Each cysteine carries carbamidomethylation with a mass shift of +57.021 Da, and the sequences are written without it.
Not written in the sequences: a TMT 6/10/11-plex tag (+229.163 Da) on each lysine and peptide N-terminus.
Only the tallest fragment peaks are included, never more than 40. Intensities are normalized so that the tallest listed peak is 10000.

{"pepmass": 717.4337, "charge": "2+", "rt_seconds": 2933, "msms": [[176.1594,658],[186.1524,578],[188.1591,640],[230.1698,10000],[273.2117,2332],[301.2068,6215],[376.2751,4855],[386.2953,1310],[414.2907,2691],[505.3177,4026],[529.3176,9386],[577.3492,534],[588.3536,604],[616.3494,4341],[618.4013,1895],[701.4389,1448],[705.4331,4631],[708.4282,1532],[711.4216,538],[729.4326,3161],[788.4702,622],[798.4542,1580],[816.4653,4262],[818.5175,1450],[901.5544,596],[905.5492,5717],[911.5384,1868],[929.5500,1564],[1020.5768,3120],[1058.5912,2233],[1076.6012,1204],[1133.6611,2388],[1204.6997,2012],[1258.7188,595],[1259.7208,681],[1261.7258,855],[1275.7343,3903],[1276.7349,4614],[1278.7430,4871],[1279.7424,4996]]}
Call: AIDSLSIEK, probability 99%
PTMs: only the fixed ones; Elemental formula: C58[13C]8H114N12[15N]2O20; Calculated mass: 1432.8543 Da; Precursor mass error: -1.0 ppm; Explained intensity: 76%; Backbone bonds with an ion: 8 of 8; Taxon: Mus musculus; Order not fixed by the main ion series: none
Peak assignments:
230.1698  tag ion
273.2117  a1
301.2068  b1
376.2751  y1
386.2953  a2
414.2907  b2
505.3177  y2
529.3176  b3
588.3536  a4
616.3494  b4
618.4013  y3
701.4389  a5
705.4331  y4
708.4282  prec-18(2+)
711.4216  b5-18
729.4326  b5
788.4702  a6
798.4542  b6-18
816.4653  b6
818.5175  y5
901.5544  a7
905.5492  y6
911.5384  b7-18
929.5500  b7
1020.5768  y7
1058.5912  b8
1133.6611  y8

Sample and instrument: Sample origin: Mus musculus. Tissue lysis in RIPA, acetone precipitation, trypsin digestion, TMT11plex labelling, ZIC-HILIC glycopeptide enrichment; Vanquish Neo nanoLC, Orbitrap Exploris 240, DDA stepped HCD. Experimental condition: strain: C57BL/6N; sex: male and female mixed in TMT set. Enzyme: trypsin. Note that the data were acquired on Orbitrap Exploris 240 with HCD fragmentation.